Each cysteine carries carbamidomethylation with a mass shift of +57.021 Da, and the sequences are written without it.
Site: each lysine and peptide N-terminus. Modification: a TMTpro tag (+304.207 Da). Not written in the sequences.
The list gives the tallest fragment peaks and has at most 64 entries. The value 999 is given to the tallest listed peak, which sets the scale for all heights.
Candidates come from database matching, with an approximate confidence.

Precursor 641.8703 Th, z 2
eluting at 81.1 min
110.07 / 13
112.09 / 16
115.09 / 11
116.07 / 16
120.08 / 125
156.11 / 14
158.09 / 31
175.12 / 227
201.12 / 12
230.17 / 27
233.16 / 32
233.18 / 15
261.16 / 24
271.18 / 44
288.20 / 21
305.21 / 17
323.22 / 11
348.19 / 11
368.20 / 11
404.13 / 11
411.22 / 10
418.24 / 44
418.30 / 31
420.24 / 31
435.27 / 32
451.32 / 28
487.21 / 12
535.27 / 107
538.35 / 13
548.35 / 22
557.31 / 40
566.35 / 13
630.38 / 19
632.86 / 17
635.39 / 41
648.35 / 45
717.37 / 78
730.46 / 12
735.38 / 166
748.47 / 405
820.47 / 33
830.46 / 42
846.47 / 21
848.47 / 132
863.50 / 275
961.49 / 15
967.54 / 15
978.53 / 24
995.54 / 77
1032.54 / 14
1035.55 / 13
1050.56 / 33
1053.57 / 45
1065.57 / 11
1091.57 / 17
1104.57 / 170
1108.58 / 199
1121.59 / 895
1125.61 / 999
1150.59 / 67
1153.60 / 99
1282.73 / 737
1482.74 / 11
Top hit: DDISIFLR
Probability correct: 99%
Explained intensity: 49%
Backbone bonds with an ion: 7 of 7
Order not fixed by the main ion series: none
Peak labels: p (1282.73); y_6 (748.47); y_7 (863.50); y_1 (175.12); b_4 (735.38); b_5 (848.47); imm. F (120.08); b_2 (535.27); b_4-H2O (717.37); b_6 (995.54); b_3 (648.35); y_2-NH3 (271.18); y_3-NH3 (418.24); b_5-H2O (830.46); y_5 (635.39); a_5 (820.47); y_3 (435.27); b_1 (420.24); y_1-NH3 (158.09); y_4 (548.35); y_2 (288.20); y_7-NH3 (846.47); p-H2O++ (632.86); cleaved tag (305.21); imm. R-NH3 (112.09); a_6 (967.54); y_6-H2O (730.46); int(SIF) (348.19)

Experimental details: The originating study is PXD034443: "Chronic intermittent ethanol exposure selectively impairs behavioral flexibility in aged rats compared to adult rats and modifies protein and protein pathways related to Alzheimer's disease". Source species: Rattus norvegicus. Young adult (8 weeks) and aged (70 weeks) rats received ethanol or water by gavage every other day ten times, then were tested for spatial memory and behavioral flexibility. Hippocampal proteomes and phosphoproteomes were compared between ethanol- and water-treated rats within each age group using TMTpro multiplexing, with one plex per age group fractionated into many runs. Sample details: material: hippocampus; time: aged (70 weeks old at start); tmt mix: ethanol gavage and water gavage rats; fraction: 2. The enzyme used for digestion was trypsin. The instrument was Q Exactive HF.